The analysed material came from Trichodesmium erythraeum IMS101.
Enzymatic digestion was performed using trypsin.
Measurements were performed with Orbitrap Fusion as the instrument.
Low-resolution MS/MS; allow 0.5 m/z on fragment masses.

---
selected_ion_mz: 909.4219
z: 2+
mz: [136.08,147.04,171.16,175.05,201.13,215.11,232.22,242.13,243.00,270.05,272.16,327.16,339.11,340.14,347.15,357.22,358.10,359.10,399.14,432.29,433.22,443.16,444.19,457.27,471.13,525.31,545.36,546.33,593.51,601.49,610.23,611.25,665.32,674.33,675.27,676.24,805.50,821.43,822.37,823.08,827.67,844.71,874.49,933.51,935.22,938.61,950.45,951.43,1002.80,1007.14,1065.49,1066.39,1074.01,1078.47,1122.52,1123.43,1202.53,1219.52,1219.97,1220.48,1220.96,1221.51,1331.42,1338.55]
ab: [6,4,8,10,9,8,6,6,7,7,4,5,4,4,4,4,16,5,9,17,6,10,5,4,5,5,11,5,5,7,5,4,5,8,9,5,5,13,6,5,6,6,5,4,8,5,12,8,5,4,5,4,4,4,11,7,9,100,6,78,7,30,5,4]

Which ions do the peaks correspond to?
175.05 (y1+), 232.22 (y2+), 432.29 (y4+), 545.36 (y5+), 674.33 (y6+), 821.43 (y7+), 950.45 (y8+), 1065.49 (y9+), 1122.52 (y10+), 1219.52 (y11+), 610.23 (y11++), 243.00 (b2+), 358.10 (b3+), 471.13 (b4+), 327.16 (y3-H2O+), 933.51 (y8-NH3+), 1202.53 (y11-NH3+), 443.16 (a4+), 215.11 (a2+ or y2-NH3+), 359.10 (b3+ isotope), 433.22 (y4+ isotope), 546.33 (y5+ isotope), 822.37 (y7+ isotope), 951.43 (y8+ isotope), 1066.39 (y9+ isotope), 1123.43 (y10+ isotope)

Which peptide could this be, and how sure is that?
[Gln->pyro-Glu]-QMDLQPGDEFEISLGR
Confidence: very strong, 99%

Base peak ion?
Identity of m/z 1219.52: y11+ - the last 11 residues (PGDEFEISLGR), charge 1+.

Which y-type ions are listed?
y1, y2, y4, y5, y6, y7, y8, y9, y10 and y11.

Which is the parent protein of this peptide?
Transcriptional regulator AbrB (Tery_1859, Q114F9), residues 99 to 114.

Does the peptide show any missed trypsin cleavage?
No missed sites.